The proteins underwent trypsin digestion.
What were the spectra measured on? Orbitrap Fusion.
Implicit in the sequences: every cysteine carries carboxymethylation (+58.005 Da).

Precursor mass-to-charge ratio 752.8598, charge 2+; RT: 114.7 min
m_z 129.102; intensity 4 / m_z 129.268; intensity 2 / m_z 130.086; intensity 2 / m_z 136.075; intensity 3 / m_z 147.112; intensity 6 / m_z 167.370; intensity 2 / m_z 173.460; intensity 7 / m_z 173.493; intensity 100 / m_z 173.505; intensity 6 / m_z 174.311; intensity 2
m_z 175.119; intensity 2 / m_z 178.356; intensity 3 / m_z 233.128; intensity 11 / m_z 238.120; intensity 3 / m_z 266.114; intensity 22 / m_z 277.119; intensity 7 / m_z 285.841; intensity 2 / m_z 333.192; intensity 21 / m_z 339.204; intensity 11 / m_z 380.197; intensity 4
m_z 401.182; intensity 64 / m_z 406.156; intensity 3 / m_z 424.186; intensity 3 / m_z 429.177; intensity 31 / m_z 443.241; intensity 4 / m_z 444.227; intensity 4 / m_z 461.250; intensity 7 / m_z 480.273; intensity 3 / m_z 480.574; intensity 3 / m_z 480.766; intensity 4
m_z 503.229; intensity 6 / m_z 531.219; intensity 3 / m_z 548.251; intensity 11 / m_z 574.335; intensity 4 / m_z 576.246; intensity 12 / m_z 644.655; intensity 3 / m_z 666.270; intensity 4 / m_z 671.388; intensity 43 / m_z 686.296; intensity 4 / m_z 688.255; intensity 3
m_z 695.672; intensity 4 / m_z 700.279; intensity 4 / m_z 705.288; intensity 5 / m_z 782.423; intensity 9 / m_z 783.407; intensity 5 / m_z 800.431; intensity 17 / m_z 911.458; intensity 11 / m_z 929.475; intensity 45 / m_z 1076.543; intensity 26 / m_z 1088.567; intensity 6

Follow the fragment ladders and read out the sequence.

Precursor (2+) at m/z 752.8598: neutral mass 1503.705 Da.

Reading from the C-terminal end, the y series starts at water plus a proton (19.018):
y1 147.112: +128.094 = K
y2 333.192: +186.080 = W
y3 461.250: +128.058 = Q
y4 574.335: +113.085 = L/I
y5 671.388: +97.053 = P
y6 800.431: +129.043 = E
y7 929.475: +129.044 = E
y8 1076.543: +147.068 = F
Intact peptide (MH+) less the final y ion: 428.17 = a stretch that the mass alone does not identify

b ions in order from the N-terminus, measured from a proton (1.007):
b? 266.114: +265.107 = a gap that fits H + Q (order open)
b? 429.177: +163.063 = Y
b? 576.246: +147.069 = F
b? 705.288: +129.042 = E

So far the sequence reads <gap 265.107>YFEEPLQWK, with masses in place of the unread parts. I and L are not distinguished.

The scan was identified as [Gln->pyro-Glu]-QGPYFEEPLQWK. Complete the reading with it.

- [Gln->pyro-Glu]-QGP: calculated 265.106, observed 265.107
The whole peptide comes to 1503.703 Da, against 1503.705 measured.

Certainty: 99%
Fragment assignments:
129.10  y1-H2O+
130.09  y1-NH3+
136.08  imm(Y)
147.11  y1+
238.12  a3+
266.11  b3+
277.12  internal FE
333.19  y2+
339.20  internal PLQ
401.18  a4+
429.18  b4+
443.24  y3-H2O+
444.23  y3-NH3+
461.25  y3+
548.25  a5+
574.34  y4+
576.25  b5+
671.39  y5+
688.26  b6-NH3+
705.29  b6+
782.42  y6-H2O+
783.41  y6-NH3+
800.43  y6+
911.46  y7-H2O+
929.48  y7+
1076.54  y8+